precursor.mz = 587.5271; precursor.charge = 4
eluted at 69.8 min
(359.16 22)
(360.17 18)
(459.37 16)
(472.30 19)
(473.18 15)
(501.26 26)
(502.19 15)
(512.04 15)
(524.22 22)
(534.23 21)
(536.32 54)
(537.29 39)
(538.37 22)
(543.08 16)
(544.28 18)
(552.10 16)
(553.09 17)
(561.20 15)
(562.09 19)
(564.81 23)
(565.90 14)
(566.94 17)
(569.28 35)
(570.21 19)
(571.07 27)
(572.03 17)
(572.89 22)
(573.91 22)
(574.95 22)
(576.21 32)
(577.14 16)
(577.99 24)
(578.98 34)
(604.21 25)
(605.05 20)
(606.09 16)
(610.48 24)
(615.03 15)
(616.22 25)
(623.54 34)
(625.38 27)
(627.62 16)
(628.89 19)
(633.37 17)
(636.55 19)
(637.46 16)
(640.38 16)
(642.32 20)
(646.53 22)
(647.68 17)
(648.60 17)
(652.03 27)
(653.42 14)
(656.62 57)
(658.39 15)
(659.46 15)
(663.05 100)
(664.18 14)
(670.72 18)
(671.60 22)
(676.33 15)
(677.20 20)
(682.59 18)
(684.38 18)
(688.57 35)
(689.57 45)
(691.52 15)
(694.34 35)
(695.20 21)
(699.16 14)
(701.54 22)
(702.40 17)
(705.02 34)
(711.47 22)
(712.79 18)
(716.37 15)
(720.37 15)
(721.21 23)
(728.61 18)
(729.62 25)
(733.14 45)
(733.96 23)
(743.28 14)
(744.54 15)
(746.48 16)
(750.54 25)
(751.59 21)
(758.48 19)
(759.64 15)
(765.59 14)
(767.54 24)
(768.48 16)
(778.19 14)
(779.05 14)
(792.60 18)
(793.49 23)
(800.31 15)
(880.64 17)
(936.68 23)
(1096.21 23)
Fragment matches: 536.32 [y4+], 694.34 [y11++], 758.48 [y12++], 880.64 [y14++], 501.26 [b5+], 663.05 [b12++]
Interpretation: SSNVLSEDQDSYLC[+57.0215]NVTLFR (0.90)
Chemical formula: C99H155N27O37S | Calculated mass: 2346.0798 Da | Precursor mass error: -0.2 ppm | Matched intensity: 11% | Bonds covered: 6 of 19 | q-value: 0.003 | Species: Mus musculus | Observed mass: 2346.079 Da | Residues the ladder does not order: S1-L5, E7-D8, D10-Y12, L13-V16, T17-R20

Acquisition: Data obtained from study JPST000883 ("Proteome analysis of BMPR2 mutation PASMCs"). The sample material stems from Mus musculus. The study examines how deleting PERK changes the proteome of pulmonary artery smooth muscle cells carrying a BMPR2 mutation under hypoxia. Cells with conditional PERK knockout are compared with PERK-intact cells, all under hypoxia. Conditions of this sample: material: pulmonary artery smooth muscle cells; genotype: BMPR2 mutant, PERK conditional knockout; treatment: hypoxia. The digestion used trypsin. Instrument: Orbitrap Fusion ETD. Fragments were measured at unit resolution, so match them within 0.5 m/z.